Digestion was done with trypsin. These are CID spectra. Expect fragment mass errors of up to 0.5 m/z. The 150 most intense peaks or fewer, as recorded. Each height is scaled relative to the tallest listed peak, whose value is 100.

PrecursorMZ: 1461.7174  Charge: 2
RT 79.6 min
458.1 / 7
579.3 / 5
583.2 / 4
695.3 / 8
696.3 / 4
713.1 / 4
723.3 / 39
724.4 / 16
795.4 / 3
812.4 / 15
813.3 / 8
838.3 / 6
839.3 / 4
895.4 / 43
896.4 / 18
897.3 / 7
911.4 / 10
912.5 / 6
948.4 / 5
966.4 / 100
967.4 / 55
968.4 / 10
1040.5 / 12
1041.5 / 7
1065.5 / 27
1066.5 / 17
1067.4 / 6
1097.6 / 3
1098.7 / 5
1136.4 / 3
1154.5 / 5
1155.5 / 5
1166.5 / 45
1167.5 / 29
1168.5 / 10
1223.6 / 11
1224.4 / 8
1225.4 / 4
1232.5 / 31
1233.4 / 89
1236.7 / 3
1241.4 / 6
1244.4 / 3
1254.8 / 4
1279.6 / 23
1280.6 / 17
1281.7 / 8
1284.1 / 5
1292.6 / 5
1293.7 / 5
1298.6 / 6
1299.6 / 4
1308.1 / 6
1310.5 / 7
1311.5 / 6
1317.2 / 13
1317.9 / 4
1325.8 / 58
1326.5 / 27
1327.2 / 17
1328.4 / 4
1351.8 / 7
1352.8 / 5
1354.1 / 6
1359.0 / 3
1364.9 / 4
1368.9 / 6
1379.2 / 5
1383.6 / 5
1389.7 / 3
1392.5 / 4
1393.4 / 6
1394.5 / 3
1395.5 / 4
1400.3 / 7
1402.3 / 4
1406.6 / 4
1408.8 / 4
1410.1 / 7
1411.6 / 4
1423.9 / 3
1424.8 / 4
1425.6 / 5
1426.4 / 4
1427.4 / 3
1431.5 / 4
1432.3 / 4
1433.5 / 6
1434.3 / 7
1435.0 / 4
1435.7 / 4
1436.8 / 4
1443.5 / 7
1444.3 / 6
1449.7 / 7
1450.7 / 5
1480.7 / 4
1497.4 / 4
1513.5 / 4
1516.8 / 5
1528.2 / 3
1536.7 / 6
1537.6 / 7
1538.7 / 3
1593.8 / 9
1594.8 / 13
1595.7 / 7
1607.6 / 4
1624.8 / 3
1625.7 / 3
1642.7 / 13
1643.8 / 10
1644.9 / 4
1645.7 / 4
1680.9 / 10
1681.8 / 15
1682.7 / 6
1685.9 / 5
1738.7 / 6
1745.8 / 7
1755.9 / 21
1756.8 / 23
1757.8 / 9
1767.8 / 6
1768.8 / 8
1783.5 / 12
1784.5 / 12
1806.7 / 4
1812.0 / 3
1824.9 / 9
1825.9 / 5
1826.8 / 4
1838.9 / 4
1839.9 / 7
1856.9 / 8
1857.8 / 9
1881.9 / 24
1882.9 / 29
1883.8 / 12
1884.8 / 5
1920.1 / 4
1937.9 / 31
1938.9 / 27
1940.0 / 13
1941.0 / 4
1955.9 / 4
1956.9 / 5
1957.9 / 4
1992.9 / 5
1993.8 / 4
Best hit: EDNGYKVYWETGAQ[Deamidated]ITSPHDKEILK, probability 55%; or EDN[Deamidated]GYKVYWETGAQITSPHDKEILK, probability 10%; or another sequence or form, probability 35%
Precursor neutral mass: 2921.420 Da
Peak identities for the first candidate:
mz,ion
1756.8,b15 13C
1755.9,b15
1642.7,b14
1643.8,b14 13C
1857.8,b16 13C
1856.9,b16
1768.8,y16 13C
1767.8,y16
1738.7,b15-NH3
579.3,b5
1425.6,b12-NH3
1838.9,b16-H2O
1426.4,b12-NH3 13C
1480.7,y13
1513.5,b13